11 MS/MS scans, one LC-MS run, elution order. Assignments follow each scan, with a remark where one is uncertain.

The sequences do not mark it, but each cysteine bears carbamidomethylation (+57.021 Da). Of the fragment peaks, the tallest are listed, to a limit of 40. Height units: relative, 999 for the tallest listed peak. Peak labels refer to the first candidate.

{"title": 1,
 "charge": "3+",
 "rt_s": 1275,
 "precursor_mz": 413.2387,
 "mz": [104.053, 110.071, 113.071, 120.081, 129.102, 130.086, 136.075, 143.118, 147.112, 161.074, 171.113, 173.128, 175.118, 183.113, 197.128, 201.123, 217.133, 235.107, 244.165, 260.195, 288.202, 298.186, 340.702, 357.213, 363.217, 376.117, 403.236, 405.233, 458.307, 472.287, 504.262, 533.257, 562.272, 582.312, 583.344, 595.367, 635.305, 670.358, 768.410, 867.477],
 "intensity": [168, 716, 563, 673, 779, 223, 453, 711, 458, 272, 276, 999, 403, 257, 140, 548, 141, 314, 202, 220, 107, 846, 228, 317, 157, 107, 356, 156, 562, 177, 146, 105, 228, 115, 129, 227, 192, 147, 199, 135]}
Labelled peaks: y1+ at 175.118, y6+ at 768.410, y7+ at 867.477, b2+ at 201.123, b2-H2O+ at 183.113, a2+ at 173.128, a3+ at 244.165, imm(H) at 110.071
Suggested sequence: SLAVVNQIHTR
P(correct): 65%
Not ruled out: SLAKHPVEDIK selected as M+1 - 15%; anything else - 20%
The evidence is split between these peptides.
Measured neutral mass: 1236.694 Da

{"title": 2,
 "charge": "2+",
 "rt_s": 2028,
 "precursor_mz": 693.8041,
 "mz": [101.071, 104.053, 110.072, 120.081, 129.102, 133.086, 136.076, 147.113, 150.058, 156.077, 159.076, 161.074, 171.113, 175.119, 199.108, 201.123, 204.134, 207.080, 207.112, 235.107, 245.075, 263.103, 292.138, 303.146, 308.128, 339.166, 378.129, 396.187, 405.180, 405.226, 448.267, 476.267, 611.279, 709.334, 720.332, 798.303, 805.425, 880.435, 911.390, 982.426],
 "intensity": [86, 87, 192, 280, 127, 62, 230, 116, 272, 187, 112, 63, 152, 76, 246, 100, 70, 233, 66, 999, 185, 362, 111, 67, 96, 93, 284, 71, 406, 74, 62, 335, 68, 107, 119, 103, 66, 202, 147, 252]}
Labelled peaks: y1+ at 150.058, y2+ at 207.080, y3+ at 308.128, y4+ at 405.180, y9+ at 880.435, b2+ at 263.103, b3+ at 378.129, b7+ at 798.303, b8+ at 911.390, b9+ at 982.426, a2+ at 235.107, int TG at 159.076, int PT-CO at 171.113, int PT at 199.108, int DE at 245.075, int PGH at 292.138, int PGHL at 405.226, imm(M) at 104.053, imm(H) at 110.072, imm(F) at 120.081
Suggested sequence: DFDEPGHLAPTGM
P(correct): 99%
Not ruled out: n/a
Calculated mass: 1385.5922 Da
Cleavages seen: 9 of 12
Measured neutral mass: 1385.594 Da

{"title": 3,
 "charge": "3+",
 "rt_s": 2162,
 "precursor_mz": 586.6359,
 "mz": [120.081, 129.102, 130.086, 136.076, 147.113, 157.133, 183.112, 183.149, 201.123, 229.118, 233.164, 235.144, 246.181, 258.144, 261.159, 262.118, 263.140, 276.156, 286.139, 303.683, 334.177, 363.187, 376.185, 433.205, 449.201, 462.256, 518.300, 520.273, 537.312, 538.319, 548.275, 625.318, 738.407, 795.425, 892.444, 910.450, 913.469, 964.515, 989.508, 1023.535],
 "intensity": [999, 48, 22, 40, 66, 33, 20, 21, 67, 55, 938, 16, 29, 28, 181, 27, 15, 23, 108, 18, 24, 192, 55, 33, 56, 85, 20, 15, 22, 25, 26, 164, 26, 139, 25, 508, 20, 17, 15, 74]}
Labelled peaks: y1+ at 147.113, y2+ at 246.181, b2+ at 229.118, b3+ at 376.185, y1-H2O+ at 129.102, y1-NH3+ at 130.086, b8-H2O+ at 913.469, b11-H2O++ at 625.318, a2+ at 201.123, imm(F) at 120.081
Suggested sequence: IDFNIVQTAHQEDVK selected as M+1
P(correct): 45%
Not ruled out: anything else - 55%
Measured neutral mass: 1756.886 Da (M+1 peak)

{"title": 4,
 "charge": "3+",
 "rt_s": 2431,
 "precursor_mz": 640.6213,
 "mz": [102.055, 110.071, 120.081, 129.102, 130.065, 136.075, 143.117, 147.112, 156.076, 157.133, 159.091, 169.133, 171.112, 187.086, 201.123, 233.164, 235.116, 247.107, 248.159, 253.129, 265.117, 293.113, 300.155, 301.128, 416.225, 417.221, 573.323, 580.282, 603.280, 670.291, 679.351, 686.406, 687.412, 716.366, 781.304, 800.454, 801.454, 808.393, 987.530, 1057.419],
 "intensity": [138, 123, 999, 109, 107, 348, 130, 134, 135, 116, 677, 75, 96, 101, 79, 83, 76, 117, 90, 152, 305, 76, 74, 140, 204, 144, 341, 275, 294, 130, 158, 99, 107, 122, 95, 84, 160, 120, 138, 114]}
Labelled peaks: y1+ at 147.112, y6+ at 603.280, y7+ at 716.366, b8+ at 781.304, b10+ at 1057.419, y1-H2O+ at 129.102, y5-NH3++ at 265.117, imm(E) at 102.055, imm(H) at 110.071, imm(F) at 120.081
Suggested sequence: GGGHDEIDFEFLGNNNGK
P(correct): 90%
Not ruled out: n/a
Calculated mass: 1918.8446 Da
Cleavages seen: 5 of 17
Measured neutral mass: 1918.842 Da

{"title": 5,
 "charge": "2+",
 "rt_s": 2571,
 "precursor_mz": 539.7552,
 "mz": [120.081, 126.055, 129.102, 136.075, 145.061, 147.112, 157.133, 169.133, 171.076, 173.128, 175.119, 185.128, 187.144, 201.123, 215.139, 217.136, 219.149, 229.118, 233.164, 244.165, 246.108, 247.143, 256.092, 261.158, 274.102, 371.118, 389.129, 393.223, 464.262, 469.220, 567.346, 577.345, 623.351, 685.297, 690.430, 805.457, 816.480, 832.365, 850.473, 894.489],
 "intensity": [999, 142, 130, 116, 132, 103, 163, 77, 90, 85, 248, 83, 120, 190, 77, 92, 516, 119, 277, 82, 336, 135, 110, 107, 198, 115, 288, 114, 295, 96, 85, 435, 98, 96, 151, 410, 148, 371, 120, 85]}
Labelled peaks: y1+ at 175.119, y3+ at 469.220, y5+ at 685.297, y6+ at 832.365, b2+ at 247.143, a2+ at 219.149, imm(F) at 120.081, imm(Y) at 136.075
Suggested sequence: FVFTDYMR
P(correct): 95%
Not ruled out: n/a
Calculated mass: 1077.4954 Da
Cleavages seen: 4 of 7
Measured neutral mass: 1077.496 Da

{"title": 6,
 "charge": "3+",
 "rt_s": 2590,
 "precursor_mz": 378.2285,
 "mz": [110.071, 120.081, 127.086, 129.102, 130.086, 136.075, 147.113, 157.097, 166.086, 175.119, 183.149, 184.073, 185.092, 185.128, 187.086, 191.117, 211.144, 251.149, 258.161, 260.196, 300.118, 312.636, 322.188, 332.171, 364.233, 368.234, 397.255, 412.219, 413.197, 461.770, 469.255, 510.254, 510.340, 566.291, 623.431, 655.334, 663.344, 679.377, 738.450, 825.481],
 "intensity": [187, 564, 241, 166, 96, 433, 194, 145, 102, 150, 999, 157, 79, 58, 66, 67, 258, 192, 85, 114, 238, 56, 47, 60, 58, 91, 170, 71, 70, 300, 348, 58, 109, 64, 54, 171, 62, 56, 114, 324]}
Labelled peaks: y1+ at 147.113, y2+ at 260.196, y3+ at 397.255, y4+ at 510.340, y6+ at 738.450, y7+ at 825.481, y8++ at 461.770, b2+ at 211.144, b5+ at 510.254, y1-H2O+ at 129.102, y1-NH3+ at 130.086, a2+ at 183.149, int PS-CO at 157.097, int PS at 185.092, int LH at 251.149, int PSD at 300.118, int LLH at 364.233, int PSDLLH at 663.344, imm(H) at 110.071
Suggested sequence: PLPSDLLHLK
P(correct): 99%
Not ruled out: n/a
Calculated mass: 1131.6652 Da
Cleavages seen: 8 of 9
Measured neutral mass: 1131.664 Da

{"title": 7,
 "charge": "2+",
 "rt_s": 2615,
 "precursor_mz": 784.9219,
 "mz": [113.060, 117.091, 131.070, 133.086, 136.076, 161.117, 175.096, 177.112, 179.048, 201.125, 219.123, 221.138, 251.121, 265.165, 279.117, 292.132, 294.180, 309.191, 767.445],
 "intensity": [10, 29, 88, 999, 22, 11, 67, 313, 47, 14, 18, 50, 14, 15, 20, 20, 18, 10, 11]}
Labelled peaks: y1+ at 179.048, y2+ at 292.132
Suggested sequence: VDLDGKPIQPLTIC
P(correct): 60%
Not ruled out: anything else - 40%
Measured neutral mass: 1567.829 Da

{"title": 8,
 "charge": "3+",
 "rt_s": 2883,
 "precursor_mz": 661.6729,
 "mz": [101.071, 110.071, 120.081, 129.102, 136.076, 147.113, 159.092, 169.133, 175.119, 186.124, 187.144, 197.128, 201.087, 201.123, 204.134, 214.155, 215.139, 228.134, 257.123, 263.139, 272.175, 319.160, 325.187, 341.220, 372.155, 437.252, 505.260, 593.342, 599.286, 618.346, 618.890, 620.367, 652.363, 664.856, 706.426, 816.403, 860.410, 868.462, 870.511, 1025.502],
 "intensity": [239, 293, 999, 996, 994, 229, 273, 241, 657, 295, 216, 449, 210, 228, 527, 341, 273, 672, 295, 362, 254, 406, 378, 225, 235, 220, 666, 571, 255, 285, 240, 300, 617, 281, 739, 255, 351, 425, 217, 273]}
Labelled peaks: y1+ at 175.119, y7+ at 868.462, b3+ at 257.123, y5-H2O++ at 325.187, a1+ at 101.071, imm(H) at 110.071
Suggested sequence: QGAIGTLNSCLSNELHLR
P(correct): 50%
Not ruled out: anything else - 50%
Measured neutral mass: 1981.997 Da

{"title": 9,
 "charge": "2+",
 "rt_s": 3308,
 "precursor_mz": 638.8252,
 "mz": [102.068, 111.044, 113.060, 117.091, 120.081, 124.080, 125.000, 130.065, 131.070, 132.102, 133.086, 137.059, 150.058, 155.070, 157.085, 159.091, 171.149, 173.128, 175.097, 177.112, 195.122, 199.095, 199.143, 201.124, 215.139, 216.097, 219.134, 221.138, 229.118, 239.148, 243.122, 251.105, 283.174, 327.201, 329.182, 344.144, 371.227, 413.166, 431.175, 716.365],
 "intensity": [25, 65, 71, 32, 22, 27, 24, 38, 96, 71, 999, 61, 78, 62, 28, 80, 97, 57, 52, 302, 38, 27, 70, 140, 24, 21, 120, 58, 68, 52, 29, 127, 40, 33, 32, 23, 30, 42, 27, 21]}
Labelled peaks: y1+ at 132.102, y2+ at 219.134, b2+ at 229.118, b3+ at 344.144, b4+ at 431.175, y6-NH3+ at 716.365, b4-H2O+ at 413.166, a2+ at 201.124, imm(W) at 159.091
Suggested sequence: DLDSISQLWSL
P(correct): 85%
Not ruled out: anything else - 15%
Calculated mass: 1275.6347 Da
Cleavages seen: 5 of 10
Measured neutral mass: 1275.636 Da

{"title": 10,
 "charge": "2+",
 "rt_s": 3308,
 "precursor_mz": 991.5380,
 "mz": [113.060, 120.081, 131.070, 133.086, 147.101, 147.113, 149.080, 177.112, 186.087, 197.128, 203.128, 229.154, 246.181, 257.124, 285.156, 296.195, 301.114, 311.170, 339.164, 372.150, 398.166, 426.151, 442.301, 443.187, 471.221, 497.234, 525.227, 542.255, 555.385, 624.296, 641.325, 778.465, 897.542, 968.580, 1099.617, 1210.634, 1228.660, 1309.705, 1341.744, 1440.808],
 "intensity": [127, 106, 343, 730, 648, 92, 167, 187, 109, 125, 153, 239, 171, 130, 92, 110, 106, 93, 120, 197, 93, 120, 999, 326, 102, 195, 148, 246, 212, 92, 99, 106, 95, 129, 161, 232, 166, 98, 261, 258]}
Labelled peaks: y1+ at 147.113, y2+ at 246.181, y4+ at 442.301, y5+ at 555.385, y8+ at 897.542, y9+ at 968.580, y10+ at 1099.617, y11+ at 1228.660, y12+ at 1341.744, y13+ at 1440.808, b4+ at 372.150, b5+ at 443.187, b6+ at 542.255, b7+ at 641.325, y2-NH3+ at 229.154, b6-NH3+ at 525.227, b7-NH3+ at 624.296, int AN at 186.087, int PV at 197.128, int ANA at 257.124, int NAV at 285.156, int PVV at 296.195, int DAN at 301.114
Suggested sequence: ADANAVVLEMANEVLPVVK
P(correct): 98%
Not ruled out: n/a
Calculated mass: 1981.0554 Da
Cleavages seen: 12 of 18
Measured neutral mass: 1981.061 Da

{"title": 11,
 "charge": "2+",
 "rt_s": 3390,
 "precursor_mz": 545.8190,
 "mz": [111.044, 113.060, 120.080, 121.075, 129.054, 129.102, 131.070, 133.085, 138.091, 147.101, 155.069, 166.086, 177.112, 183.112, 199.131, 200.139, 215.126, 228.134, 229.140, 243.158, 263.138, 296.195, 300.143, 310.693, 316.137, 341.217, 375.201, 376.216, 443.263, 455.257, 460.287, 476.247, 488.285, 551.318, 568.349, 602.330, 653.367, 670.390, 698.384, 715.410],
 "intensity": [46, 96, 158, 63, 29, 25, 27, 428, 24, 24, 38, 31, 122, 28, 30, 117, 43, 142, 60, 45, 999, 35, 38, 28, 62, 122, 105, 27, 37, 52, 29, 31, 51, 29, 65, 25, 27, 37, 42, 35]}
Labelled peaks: y1+ at 166.086, y2+ at 263.138, b2+ at 228.134, b3+ at 341.217, b4+ at 455.257, b5+ at 568.349, b6+ at 715.410, b5-NH3+ at 551.318, b6-NH3+ at 698.384, a2+ at 200.139, int NLF at 375.201, int INLF at 488.285, imm(F) at 120.080
Suggested sequence: NLINLFIPF
P(correct): 99%
Not ruled out: n/a
Calculated mass: 1089.6223 Da
Cleavages seen: 7 of 8
From protein: DNA-directed RNA polymerase subunit alpha (rpoA, P56762)
Position in protein: 221-229
Protein's organism: Arabidopsis thaliana
Measured neutral mass: 1089.623 Da

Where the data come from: Organism: Arabidopsis thaliana. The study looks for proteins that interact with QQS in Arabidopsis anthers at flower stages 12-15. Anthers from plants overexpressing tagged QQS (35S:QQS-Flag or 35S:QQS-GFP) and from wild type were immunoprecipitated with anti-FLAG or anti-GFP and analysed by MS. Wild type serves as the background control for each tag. Conditions of this sample: material: anthers; time: flower stage 12-15; genotype: QQS overexpression (35S:QQS-Flag); extract: anti-FLAG immunoprecipitation. Enzyme: trypsin. Spectra from LTQ, fragmentation method HCD.